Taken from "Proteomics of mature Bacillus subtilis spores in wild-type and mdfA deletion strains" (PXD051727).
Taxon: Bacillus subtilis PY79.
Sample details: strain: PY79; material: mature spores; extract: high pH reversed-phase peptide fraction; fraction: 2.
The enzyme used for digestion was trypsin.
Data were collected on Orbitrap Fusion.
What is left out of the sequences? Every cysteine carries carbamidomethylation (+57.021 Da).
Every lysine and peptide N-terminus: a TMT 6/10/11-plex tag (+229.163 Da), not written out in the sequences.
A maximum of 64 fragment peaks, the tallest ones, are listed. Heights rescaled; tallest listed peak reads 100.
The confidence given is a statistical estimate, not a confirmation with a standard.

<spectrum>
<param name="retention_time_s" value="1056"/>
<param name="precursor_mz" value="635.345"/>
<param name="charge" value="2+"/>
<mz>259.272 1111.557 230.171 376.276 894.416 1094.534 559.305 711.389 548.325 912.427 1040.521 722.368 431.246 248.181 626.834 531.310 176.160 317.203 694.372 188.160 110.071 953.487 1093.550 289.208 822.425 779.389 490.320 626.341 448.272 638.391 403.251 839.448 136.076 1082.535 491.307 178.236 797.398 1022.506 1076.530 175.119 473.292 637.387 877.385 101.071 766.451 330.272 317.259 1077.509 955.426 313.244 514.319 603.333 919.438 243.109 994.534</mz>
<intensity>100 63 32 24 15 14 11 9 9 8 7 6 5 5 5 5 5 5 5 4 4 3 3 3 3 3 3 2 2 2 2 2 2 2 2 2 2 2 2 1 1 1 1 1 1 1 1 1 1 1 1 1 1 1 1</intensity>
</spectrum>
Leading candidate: SNQYGDK [0.99]
Modifications: only the fixed ones; Elemental formula: C49[13C]8H90N12[15N]2O18; Monoisotopic mass: 1268.6767 Da; Share of listed intensity explained: 39%; Cleavages seen: 6 of 6; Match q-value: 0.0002; From protein: Ribose-phosphate pyrophosphokinase (prs, P14193); Protein's organism: Bacillus subtilis; Neutral mass: 1268.675 Da
Ions assigned:
230.17 → whole tag
376.28 → y1
894.42 → b6
559.31 → b3
711.39 → y4
548.33 → y3
722.37 → b4
431.25 → b2
626.83 → precursor-NH3 2+
531.31 → a3
317.20 → b1
694.37 → a4
953.49 → y6
289.21 → a1
822.43 → y5-NH3
779.39 → b5
626.34 → precursor-H2O 2+
403.25 → a2
839.45 → y5
136.08 → Y immonium
491.31 → y2
473.29 → y2-H2O
877.39 → b6-NH3
101.07 → Q immonium